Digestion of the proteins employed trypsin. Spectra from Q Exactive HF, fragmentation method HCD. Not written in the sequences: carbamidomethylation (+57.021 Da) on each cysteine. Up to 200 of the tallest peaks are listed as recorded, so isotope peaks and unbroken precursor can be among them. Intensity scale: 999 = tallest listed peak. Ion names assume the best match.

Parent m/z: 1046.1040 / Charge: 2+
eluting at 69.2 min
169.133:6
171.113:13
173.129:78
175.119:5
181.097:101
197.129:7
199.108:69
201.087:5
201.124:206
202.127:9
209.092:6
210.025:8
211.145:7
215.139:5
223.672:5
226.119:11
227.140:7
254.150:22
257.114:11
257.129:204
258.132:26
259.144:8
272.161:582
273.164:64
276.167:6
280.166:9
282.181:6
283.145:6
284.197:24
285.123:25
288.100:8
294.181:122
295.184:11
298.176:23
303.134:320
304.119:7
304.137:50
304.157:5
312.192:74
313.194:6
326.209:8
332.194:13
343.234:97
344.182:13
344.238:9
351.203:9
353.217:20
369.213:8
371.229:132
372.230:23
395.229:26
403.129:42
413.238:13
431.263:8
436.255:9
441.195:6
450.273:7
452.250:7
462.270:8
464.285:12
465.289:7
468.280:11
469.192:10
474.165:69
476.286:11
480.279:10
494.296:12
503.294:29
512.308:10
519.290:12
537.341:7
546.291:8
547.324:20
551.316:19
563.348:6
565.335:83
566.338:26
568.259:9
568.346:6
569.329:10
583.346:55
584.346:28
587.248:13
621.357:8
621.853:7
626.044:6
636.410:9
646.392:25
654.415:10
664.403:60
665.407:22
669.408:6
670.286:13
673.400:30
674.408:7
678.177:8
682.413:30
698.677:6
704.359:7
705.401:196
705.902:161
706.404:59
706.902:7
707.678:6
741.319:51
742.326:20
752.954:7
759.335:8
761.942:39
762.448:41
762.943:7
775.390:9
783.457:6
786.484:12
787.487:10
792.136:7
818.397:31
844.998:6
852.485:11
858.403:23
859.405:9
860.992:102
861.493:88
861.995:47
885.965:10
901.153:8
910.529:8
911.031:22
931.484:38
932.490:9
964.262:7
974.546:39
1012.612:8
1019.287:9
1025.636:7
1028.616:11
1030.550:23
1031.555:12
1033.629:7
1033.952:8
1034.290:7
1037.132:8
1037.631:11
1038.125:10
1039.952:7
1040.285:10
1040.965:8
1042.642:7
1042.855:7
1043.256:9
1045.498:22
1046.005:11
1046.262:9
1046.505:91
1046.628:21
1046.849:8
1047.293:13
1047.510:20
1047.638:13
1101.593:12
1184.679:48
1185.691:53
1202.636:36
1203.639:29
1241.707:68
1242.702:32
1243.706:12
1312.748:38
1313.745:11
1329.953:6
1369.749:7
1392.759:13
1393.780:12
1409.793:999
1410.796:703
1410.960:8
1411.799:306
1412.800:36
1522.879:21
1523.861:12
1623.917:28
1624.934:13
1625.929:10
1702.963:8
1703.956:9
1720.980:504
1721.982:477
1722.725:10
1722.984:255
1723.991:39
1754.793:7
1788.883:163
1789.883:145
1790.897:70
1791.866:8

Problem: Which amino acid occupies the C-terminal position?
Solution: That is arginine (R).

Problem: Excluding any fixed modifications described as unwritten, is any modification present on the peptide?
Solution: No modifications to list.

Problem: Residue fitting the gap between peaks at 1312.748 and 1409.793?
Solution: A gap of 97.045 fits proline (P), residue mass 97.053.

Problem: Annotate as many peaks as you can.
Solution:
175.119,y1 +R
276.167,y2 +T
503.294,y4 +NI
673.400,y6 +GI
786.484,y7 +L
974.546,y9 +GM
1184.679,y11 +PL
1241.707,y12 +G
621.357,y12^2+
1312.748,y13 +A
1409.793,y14 +P
705.401,y14^2+
1522.879,y15 +I
761.942,y15^2+
1623.917,y16 +T
1720.980,y17 +P
860.992,y17^2+
910.529,y18^2+ +V
201.124,b2 +TV
272.161,b3 +A
371.229,b4 +V
468.280,b5 +P
569.329,b6 +T
682.413,b7 +I
1702.963,b18
1392.759,y14-NH3
852.485,y17-NH3^2+
254.150,b3-H2O
353.217,b4-H2O
450.273,b5-H2O
551.316,b6-H2O
664.403,b7-H2O
173.129,a2
343.234,a4
654.415,a7
169.133,internal VP-CO
171.113,internal VA
181.097,internal PT-H2O
197.129,internal VP
199.108,internal PT
211.145,internal IP
215.139,internal TI
226.119,internal PAG
280.166,internal VPT-H2O
282.181,internal IPA
284.197,internal LGI
294.181,internal PTI-H2O
298.176,internal VPT
312.192,internal PTI
369.213,internal AVPT
436.255,internal PAGPL
480.279,internal PTIPA
202.127,b2 iso1
273.164,b3 iso1
295.184,internal PTI-H2O iso1
313.194,internal PTI iso1
344.238,a4 iso1
372.230,b4 iso1
621.853,y12^2+ iso1
665.407,b7-H2O iso1
674.408,y6 iso1
705.902,y14^2+ iso1
706.404,y14^2+ iso2
706.902,y14^2+ iso3
762.448,y15^2+ iso1
762.943,y15^2+ iso2
787.487,y7 iso1
861.493,y17^2+ iso1
861.995,y17^2+ iso2
1185.691,y11 iso1
1242.702,y12 iso1
1243.706,y12 iso2
1313.745,y13 iso1
1410.796,y14 iso1
1411.799,y14 iso2
1412.800,y14 iso3
1703.956,b18 iso1
1721.982,y17 iso1
1722.984,y17 iso2
1723.991,y17 iso3

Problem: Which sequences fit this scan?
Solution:
* TVAVPTIPAGPLGMLGINITR (confidence 99%)

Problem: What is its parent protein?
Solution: Sll0756 protein (sll0756, Q55623), residues 85 to 105.

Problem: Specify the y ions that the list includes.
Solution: y1, y2, y4, y6, y7, y9, y11, y12, y13, y14, y15, y16, y17 and y18.